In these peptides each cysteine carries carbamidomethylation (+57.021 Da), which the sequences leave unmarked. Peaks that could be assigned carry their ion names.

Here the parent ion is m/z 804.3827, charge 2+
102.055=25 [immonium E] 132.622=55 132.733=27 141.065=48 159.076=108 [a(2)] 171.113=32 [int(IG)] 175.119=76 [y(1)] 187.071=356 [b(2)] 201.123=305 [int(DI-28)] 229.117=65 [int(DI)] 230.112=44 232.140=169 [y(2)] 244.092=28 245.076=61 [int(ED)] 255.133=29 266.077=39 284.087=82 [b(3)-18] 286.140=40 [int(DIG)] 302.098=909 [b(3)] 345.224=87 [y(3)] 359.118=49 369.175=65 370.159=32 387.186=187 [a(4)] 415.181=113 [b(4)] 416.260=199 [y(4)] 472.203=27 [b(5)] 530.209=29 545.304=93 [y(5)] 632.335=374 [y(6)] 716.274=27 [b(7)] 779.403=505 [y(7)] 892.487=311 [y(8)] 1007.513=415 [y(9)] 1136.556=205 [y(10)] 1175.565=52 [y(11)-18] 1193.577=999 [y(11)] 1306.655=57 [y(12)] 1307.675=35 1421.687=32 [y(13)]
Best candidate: GEDIGEDLFSEALGR 0.99
Monoisotopic mass: 1606.7475 Da; Precursor mass error: +2.1 ppm; Matched intensity: 93%; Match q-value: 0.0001; Protein match: GH3 domain-containing protein (GHDC, Q8N2G8); Residues: 394-408; Protein's organism: Homo sapiens; Measured neutral mass: 1606.751 Da; Stretches of unproven order: G1-E2

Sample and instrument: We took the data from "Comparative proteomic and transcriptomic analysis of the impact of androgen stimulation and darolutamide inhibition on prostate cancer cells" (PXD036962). Species: Homo sapiens. Conditions of this sample: strain: VCaP; material: prostate cancer cell line. The protease used was trypsin. Spectra from Q Exactive Plus, fragmentation method HCD.